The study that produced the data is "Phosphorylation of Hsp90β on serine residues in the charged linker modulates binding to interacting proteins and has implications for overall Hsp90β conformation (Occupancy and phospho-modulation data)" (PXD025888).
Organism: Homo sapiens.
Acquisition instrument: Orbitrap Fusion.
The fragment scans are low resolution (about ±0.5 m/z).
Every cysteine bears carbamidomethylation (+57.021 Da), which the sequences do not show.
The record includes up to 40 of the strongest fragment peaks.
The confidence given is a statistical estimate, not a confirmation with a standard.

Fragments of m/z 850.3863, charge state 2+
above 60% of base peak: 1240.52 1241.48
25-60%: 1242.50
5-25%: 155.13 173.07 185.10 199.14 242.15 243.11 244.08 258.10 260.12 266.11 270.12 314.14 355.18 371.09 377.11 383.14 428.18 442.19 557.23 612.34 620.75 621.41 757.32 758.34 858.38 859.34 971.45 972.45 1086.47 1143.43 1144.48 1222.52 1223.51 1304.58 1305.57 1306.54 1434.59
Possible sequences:
1. ESDGAPGDLTSLENER[Label:13C(6)15N(4)] - 0.99
PTMs: a heavy SILAC label on R16
Molecular formula: C61[13C]6H108N16[15N]4O31
Calculated monoisotopic mass: 1698.7572 Da
Precursor error: +0.5 ppm
Backbone bonds with an ion: 8 of 15
Species: Homo sapiens
Observed mass: 1698.758 Da
Residues the ladder does not order: E1-A5, P6-G7, S11-E13
Annotated peaks: 185.10 (y1), 199.14 (b2-H2O), 314.14 (y2), 371.09 (b4-H2O), 428.18 (y3), 442.19 (b5-H2O), 557.23 (y4 or b6), 620.75 (y11(2+)), 757.32 (y6), 758.34 (y6 iso1), 858.38 (y7), 859.34 (y7 iso1), 971.45 (y8), 972.45 (y8 iso1), 1086.47 (y9), 1143.43 (b12 or y10), 1222.52 (y11-H2O), 1223.51 (y11-NH3), 1240.52 (y11), 1241.48 (y11 iso1)